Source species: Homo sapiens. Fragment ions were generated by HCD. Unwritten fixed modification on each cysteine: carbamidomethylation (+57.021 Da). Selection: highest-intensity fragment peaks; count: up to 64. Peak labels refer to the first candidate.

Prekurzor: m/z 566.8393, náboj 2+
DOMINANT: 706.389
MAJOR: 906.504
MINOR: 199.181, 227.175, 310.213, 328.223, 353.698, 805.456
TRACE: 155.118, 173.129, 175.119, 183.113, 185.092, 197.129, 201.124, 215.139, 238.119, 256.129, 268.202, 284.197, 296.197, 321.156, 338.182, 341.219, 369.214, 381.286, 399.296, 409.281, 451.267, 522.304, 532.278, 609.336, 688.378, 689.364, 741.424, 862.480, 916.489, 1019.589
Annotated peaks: 175.119 -> y1 +R | 338.182 -> y2 +Y | 451.267 -> y3 +I | 522.304 -> y4 +A | 609.336 -> y5 +S | 706.389 -> y6 +P | 353.698 -> y6^2+ | 805.456 -> y7 +V | 906.504 -> y8 +T | 1019.589 -> y9 +L | 227.175 -> b2 +LL | 328.223 -> b3 +T | 321.156 -> y2-17 | 688.378 -> y6-18 | 689.364 -> y6-17 | 310.213 -> b3-18 | 409.281 -> b4-18 | 199.181 -> a2 | 173.129 -> internal TV-28 | 183.113 -> internal TV-18 | 185.092 -> internal PS | 197.129 -> internal VP | 201.124 -> internal TV | 215.139 -> internal LT | 238.119 -> internal PSA-18 | 256.129 -> internal PSA | 369.214 -> internal PSAI | 532.278 -> internal PSAIY
Hits:
  LLTVPSAIYR [almost certain, 99%]
Modified residues: none
Molecular formula: C53H89N13O14
Mass error: -1.0 ppm
Protein match: C5a anaphylatoxin chemotactic receptor 2 (C5AR2, Q9P296)
Neutral mass: 1131.664 Da
Residues the ladder does not order: none